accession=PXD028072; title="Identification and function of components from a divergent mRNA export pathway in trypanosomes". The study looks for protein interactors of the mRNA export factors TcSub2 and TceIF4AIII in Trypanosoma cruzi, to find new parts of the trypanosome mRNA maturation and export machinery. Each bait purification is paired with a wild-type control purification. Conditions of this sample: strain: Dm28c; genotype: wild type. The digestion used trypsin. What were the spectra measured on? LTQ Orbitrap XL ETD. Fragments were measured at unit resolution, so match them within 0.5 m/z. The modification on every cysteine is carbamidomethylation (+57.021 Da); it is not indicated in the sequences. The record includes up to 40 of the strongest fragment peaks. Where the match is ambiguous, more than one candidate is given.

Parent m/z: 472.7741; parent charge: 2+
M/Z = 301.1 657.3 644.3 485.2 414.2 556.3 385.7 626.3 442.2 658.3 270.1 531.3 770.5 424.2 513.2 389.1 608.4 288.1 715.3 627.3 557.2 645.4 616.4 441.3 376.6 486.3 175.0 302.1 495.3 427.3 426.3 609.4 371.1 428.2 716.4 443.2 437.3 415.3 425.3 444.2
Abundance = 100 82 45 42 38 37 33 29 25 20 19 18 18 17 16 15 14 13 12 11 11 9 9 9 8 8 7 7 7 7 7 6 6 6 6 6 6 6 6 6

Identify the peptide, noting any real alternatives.
* SSITAAIPGK (prob. 99%)

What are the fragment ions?
175.0 b2; 270.1 b3-H2O; 288.1 b3; 301.1 y3; 371.1 b4-H2O; 385.7 y8++; 389.1 b4; 414.2 y4; 415.3 y4 iso1; 442.2 b5-H2O; 443.2 b5-H2O iso1; 485.2 y5; 486.3 y5 iso1; 513.2 b6-H2O; 531.3 b6; 556.3 y6; 557.2 y6 iso1; 626.3 b7-H2O; 627.3 b7-H2O iso1; 644.3 b7; 645.4 b7 iso1; 657.3 y7; 658.3 y7 iso1; 770.5 y8

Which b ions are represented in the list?
b2, b3, b4, b6 and b7.

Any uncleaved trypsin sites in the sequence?
The peptide contains none.

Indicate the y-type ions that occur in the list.
y3, y4, y5, y6, y7 and y8.